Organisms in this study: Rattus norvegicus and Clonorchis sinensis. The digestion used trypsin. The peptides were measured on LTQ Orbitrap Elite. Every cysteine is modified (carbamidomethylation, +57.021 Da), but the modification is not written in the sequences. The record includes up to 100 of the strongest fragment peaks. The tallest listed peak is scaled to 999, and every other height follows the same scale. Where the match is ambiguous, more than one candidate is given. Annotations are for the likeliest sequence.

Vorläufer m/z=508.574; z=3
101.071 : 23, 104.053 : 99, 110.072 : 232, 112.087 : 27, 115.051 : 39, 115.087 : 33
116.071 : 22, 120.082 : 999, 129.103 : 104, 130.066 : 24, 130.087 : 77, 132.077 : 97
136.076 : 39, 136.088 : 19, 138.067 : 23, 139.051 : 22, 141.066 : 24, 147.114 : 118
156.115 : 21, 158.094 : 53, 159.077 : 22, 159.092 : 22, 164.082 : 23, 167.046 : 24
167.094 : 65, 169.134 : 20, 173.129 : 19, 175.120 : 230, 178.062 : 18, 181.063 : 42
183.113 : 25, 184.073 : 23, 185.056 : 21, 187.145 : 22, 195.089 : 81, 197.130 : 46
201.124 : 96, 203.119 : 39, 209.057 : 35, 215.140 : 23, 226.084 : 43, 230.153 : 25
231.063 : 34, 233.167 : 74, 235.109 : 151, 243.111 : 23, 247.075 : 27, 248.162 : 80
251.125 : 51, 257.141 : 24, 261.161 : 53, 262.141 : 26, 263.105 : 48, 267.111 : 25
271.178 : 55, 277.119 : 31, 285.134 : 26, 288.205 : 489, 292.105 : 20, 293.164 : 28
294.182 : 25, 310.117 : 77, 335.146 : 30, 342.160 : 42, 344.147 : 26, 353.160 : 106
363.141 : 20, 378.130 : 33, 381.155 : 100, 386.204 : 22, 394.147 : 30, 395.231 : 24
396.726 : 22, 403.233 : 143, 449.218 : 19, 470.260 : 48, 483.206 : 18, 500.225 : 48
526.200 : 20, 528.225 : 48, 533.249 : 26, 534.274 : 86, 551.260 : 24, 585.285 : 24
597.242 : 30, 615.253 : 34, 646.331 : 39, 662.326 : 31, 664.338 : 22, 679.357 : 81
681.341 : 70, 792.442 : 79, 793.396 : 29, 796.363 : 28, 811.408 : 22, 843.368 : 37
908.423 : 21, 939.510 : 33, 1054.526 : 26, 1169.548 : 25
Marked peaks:
175.120,y1
288.205,y2
403.233,y3
534.274,y4
681.341,y5
796.363,y6
381.155,b4
528.225,b5
615.253,b6
843.368,b8
158.094,y1-NH3
271.178,y2-NH3
386.204,y3-NH3
226.084,b3-H2O
363.141,b4-H2O
597.242,b6-H2O
159.077,a2
353.160,a4
500.225,a5
167.094,int(GH-CO)
173.129,int(SL-CO)
183.113,int(SL-H2O)
195.089,int(GH)
201.124,int(SL)
235.109,int(FS)
247.075,int(MD)
257.141,int(HF-CO)
263.105,int(DF)
285.134,int(HF)
310.117,int(DGH)
342.160,int(GHF)
394.147,int(DFM)
104.053,immonium M
110.072,immonium H
112.087,immonium R-NH3
120.082,immonium F
Top hit: ADGHFSLDFMDLR (secure)
Calculated mass: 1522.6875 Da
Bonds covered: 9 of 12
Neutral mass: 1522.700 Da